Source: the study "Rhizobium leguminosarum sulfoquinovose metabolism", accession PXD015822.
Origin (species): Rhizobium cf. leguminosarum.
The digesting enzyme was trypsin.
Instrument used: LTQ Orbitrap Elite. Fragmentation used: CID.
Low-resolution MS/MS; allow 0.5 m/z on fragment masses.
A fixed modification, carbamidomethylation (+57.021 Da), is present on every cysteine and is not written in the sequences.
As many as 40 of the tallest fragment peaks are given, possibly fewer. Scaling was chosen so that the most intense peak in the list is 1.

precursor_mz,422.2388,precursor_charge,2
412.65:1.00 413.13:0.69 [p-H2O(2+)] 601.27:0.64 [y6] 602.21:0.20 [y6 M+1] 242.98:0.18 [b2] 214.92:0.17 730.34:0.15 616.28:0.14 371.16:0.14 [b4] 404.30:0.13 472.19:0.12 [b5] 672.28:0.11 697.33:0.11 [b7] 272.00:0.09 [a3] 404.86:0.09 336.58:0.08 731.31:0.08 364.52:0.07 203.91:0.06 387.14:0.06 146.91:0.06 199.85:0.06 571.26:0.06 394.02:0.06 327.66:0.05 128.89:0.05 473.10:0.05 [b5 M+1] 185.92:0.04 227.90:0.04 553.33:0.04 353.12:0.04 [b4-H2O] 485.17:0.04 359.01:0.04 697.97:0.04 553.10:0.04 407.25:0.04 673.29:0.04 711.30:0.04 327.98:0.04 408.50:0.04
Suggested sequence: KNGATQPK 35%; alternatively LGAELNAR 15%; alternatively another sequence or form 50%